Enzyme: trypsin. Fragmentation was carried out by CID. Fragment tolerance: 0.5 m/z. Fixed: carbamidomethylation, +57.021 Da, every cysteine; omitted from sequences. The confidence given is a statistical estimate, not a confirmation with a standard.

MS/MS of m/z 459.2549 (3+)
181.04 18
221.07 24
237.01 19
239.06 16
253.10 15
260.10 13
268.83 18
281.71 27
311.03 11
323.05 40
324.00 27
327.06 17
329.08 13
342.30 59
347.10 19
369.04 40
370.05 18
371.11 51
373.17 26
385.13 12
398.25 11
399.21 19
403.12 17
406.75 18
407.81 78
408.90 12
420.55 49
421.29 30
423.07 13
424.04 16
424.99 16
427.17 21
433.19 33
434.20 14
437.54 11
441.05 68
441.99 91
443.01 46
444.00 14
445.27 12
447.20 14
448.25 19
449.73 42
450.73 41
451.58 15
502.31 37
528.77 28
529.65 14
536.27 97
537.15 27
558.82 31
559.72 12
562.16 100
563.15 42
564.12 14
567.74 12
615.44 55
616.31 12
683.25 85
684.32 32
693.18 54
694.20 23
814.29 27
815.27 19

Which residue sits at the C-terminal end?
K (lysine).

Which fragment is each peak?
260.10 = y2 +LK, 373.17 = y3 +I, 536.27 = y4 +Y, 683.25 = y5 +F, 342.30 = y5^2, 814.29 = y6 +M, 407.81 = y6^2, 528.77 = y8^2 +LE, 433.19 = b3 +RYL, 562.16 = b4 +E, 281.71 = b4^2, 693.18 = b5 +M, 347.10 = b5^2, 420.55 = b6^2 +F, 502.31 = b7^2 +Y, 558.82 = b8^2 +I, 615.44 = b9^2 +L, 537.15 = y4 13C, 563.15 = b4 13C, 684.32 = y5 13C, 694.20 = b5 13C

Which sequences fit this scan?
RYLEMFYILK
ID confidence: very strong

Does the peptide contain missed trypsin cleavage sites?
1, on the C-terminal side of R1.

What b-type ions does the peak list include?
b3, b4, b5, b6, b7, b8 and b9.

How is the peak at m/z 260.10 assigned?
m/z 260.10, ion y2, the last 2 residues (LK), charge 1+.

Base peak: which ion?
You are looking at b4 at m/z 562.16, which corresponds to the first 4 residues (RYLE), charge 1+.